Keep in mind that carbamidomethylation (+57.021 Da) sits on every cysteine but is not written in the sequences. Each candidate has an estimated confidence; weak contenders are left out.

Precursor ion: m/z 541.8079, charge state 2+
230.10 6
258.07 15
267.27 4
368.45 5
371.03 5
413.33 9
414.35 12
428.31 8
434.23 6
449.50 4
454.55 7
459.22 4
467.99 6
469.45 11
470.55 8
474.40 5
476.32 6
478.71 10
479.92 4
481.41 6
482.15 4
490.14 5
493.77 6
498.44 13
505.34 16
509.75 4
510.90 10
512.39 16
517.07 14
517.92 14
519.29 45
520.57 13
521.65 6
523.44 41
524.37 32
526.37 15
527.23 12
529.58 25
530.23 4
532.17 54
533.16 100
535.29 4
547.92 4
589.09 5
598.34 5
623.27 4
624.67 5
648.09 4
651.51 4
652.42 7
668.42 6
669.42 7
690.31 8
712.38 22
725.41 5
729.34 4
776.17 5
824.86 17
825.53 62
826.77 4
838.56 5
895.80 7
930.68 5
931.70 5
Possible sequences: {"WALGQIFNK[Label:13C(6)]": "99%"}
Modifications: a heavy SILAC label on K9
Calculated mass: 1081.6016 Da
Bonds covered: 5 of 8
Residues whose order the peaks leave open: W1-A2, Q5-I6, N8-K9
Assigned peaks: 533.16 p-H2O++; 825.53 y(7)+; 712.38 y(6)+; 258.07 b(2)+; 414.35 y(3)+; 413.33 y(7)++; 428.31 b(4)+; 669.42 b(6)+; 652.42 b(6)-NH3+; 230.10 a(2)+; 267.27 y(2)+

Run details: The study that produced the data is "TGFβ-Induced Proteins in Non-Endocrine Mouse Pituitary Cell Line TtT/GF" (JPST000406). The sample under study is from Mus musculus. Sample details: strain: TtT/GF; material: cultured cells; silac mix: vehicle (light) and SB431542 TGFβ receptor I inhibitor (heavy); fraction: fraction 18. For digestion, trypsin was used. Measured on LTQ Orbitrap. Fragment masses are of low resolution, good to about 0.5 m/z.